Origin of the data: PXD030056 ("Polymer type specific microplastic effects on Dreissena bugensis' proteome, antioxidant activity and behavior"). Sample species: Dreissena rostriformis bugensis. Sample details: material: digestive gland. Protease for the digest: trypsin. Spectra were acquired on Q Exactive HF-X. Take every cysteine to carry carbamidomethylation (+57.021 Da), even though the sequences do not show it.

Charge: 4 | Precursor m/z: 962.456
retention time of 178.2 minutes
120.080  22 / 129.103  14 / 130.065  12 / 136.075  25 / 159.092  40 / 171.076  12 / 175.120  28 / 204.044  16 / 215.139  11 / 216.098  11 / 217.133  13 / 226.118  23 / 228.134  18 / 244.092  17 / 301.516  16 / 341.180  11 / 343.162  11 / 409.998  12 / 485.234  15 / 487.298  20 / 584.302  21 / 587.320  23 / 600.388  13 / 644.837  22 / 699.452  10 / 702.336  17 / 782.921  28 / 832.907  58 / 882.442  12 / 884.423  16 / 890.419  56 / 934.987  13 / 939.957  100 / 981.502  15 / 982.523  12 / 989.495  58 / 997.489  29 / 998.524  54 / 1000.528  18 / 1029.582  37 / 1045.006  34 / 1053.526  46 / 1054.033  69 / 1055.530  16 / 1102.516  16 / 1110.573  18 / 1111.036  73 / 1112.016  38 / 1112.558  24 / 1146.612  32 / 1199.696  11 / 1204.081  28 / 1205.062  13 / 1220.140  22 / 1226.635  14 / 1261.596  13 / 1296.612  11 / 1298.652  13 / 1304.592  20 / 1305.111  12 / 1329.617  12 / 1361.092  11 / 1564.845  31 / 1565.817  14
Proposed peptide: GGIQEVQDGIIESNWDQVVDNFDDMNLREELLR
Assignment confidence: 99%
PTMs: none; Chemical formula: C164H256N46O59S; Theoretical neutral mass: 3845.8166 Da
Peak annotations:
imm F	120.080
imm W	159.092
y1	175.120
int QD-CO	216.098
b3	228.134
int QD	244.092
int VQD	343.162
b5	485.234
b6	584.302
y9 2+	587.320
y10 2+	644.837
y13 2+	832.907
b9	884.423
y14 2+	890.419
y15 2+	939.957
y16 2+	989.495
b10	997.489
y17-NH3 2+	1045.006
y17 2+	1053.526
y17 2+ M+1	1054.033
y18-NH3 2+	1102.516
b11	1110.573
y18 2+	1111.036
y19 2+	1204.081
y21 2+	1304.592